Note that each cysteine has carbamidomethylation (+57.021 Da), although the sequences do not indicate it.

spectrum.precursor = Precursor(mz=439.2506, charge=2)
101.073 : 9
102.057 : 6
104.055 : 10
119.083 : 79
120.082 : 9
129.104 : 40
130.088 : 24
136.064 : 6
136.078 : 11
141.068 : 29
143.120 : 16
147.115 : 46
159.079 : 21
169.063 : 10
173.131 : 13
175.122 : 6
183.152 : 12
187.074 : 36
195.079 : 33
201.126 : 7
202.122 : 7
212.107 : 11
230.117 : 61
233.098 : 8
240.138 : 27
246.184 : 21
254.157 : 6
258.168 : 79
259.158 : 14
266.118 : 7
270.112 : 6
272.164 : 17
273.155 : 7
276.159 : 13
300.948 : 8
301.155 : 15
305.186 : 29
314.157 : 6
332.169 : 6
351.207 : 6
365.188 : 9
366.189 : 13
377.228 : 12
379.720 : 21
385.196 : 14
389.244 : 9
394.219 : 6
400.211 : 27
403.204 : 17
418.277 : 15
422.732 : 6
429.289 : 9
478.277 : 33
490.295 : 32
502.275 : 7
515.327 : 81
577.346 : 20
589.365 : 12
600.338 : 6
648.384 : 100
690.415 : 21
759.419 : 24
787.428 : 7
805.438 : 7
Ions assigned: 147.115: y1 +K, 246.184: y2 +V, 377.228: y3 +M, 478.277: y4 +T, 577.346: y5 +V, 648.384: y6 +A, 230.117: b2 +TQ, 301.155: b3 +A, 129.104: y1-H2O, 130.088: y1-NH3, 759.419: y7-NH3, 379.720: y7-H2O++, 212.107: b2-H2O, 202.122: a2, 272.164: internal AVT, 314.157: internal VTM-H2O, 332.169: internal VTM, 403.204: internal AVTM, 101.073: immonium Q, 104.055: immonium M
Peptide call: TQAVTMVK (confidence 0.99)
Elemental formula: C37H68N10O12S
Mass error: +14.5 ppm
Explained intensity: 39%
Bonds covered: 6 of 7
Source protein: Pseudouridine synthase (rluD, A0A1D2LDF9)
Organism: Brochothrix thermosphacta
Order not fixed by the main ion series: T1-Q2
Apparently also in the isolation window: ADTVTLEK, charge 2, m/z 438.74; its peaks: 187.074: b2, 276.159: y2, 389.244: y3, 490.295: y4, 589.365: y5, 690.415: y6, 805.438: y7

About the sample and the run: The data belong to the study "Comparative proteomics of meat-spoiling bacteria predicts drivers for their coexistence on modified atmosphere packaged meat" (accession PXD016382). The sample: material: bacterial cells; medium: meat simulation medium; time: exponential growth phase. Proteins were proteolysed with trypsin. Acquisition details: instrument Q Exactive HF-X, fragmentation HCD.